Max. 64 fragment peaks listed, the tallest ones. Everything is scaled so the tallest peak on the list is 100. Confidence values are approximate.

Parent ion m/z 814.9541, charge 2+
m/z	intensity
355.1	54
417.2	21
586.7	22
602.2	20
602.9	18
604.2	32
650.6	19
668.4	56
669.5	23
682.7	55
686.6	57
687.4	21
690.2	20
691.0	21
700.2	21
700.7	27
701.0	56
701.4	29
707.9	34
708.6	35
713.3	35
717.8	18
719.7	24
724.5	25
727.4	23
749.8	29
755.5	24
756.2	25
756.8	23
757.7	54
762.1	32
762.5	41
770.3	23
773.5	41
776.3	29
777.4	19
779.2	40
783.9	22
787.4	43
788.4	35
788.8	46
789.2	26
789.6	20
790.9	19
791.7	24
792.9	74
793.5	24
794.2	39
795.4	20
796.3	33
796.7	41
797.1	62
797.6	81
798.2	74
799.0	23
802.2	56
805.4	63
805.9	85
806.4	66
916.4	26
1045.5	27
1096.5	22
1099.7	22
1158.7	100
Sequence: TLAGKLEEEQIKNR [almost certain, 99%]
Modifications: none | Chemical formula: C69H121N21O24 | Calculated monoisotopic mass: 1627.8893 Da | Bond coverage: 7 of 13 | Observed mass: 1627.894 Da
Fragment ions:
- 417.2: y3
- 707.9: y12++
- 713.3: b7
- 787.4: y6
- 805.9: parent-H2O++
- 916.4: y7
- 1045.5: y8
- 1099.7: b10
- 1158.7: y9

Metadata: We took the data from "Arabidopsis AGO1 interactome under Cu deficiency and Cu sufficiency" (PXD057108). The sample comes from Arabidopsis thaliana. The study searches for proteins interacting with ARGONAUTE 1 (AGO1) in Arabidopsis seedlings grown under copper deficiency or copper sufficiency. Twin-Strep-tagged AGO1 complexes from independent transgenic lines were affinity purified and identified by tandem MS, with a TST-GFP line as a control for nonspecific binding. Sample details: strain: Col-0; material: seedlings; time: 12 days growth; extract: Strep-Tactin affinity purification of TST-AGO1 complexes. Proteins were subjected to digestion with trypsin. Note that the data were acquired on Orbitrap Fusion with CID fragmentation. Fragment masses are of low resolution, good to about 0.5 m/z.